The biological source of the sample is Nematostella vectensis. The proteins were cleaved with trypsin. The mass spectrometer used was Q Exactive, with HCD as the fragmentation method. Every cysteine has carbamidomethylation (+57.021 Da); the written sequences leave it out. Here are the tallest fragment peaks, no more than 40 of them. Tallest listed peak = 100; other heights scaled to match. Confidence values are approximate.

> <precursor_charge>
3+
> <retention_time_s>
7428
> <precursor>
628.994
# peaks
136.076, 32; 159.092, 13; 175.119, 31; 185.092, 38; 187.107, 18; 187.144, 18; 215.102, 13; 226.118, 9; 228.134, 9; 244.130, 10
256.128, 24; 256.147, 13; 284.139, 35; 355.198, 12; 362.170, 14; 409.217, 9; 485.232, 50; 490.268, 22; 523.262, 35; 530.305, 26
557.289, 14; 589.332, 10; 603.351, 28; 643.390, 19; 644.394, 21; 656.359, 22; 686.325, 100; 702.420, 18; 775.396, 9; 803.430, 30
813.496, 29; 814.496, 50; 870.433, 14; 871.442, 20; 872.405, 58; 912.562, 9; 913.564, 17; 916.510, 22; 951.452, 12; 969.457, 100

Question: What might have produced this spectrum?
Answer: DVVKDVFLPWYNAYR
Confidence: near certain
Runners-up: none found

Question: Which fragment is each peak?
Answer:
* 136.076 = Y immonium
* 159.092 = W immonium
* 175.119 = y1
* 187.107 = a2
* 215.102 = b2
* 244.130 = internal-KD
* 284.139 = internal-PW
* 362.170 = internal-DVF
* 409.217 = y3
* 485.232 = y7^2
* 490.268 = internal-KDVF
* 523.262 = y4
* 557.289 = b5
* 656.359 = b6
* 686.325 = y5
* 803.430 = b7
* 872.405 = y6
* 916.510 = b8
* 969.457 = y7

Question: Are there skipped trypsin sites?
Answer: Missed after K4; count 1.